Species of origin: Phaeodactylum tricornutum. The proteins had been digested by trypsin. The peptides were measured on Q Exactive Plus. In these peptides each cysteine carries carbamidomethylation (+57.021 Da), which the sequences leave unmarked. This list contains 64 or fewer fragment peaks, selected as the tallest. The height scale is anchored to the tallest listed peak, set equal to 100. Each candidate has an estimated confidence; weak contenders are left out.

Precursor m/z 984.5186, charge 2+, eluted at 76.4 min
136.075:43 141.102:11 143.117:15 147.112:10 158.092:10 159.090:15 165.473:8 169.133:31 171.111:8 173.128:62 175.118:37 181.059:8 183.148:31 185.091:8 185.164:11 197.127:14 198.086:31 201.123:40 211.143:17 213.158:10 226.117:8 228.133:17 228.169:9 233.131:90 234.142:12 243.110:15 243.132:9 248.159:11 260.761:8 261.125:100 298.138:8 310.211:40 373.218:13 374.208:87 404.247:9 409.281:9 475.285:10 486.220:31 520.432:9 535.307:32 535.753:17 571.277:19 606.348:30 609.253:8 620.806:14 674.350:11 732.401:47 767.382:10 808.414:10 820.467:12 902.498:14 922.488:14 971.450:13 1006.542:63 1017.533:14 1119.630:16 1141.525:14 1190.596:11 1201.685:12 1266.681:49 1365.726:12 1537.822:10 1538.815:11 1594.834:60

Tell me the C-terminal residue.
Lysine [K].

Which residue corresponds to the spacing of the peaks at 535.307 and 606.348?
The residue matching the gap of 71.041 is alanine (A), residue mass 71.037.

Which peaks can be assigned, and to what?
* 147.112 = y1 +K
* 248.159 = y2 +T
* 535.307 = y5 +SSL
* 606.348 = y6 +A
* 820.467 = y8 +TL
* 1006.542 = y10 +GE
* 1119.630 = y11 +L
* 1266.681 = y12 +F
* 1537.822 = y15 +GDV
* 1594.834 = y16 +G
* 261.125 = b2 +M[Oxidation]L
* 374.208 = b3 +I
* 902.498 = y18-NH3 2+
* 197.127 = b2-CH4SO
* 310.211 = b3-CH4SO
* 233.131 = a2
* 143.117 = int(IG-CO)
* 171.111 = int(IG)
* 173.128 = int(SL-CO)
* 201.123 = int(SL)
* 228.133 = int(IGG)
* 1538.815 = y15 isotope

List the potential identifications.
M[Oxidation]LIGGDVFLGETLASSLTK
Match confidence: 99%
Competing matches: n/a

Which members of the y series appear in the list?
y1, y2, y5, y6, y8, y10, y11, y12, y15 and y16.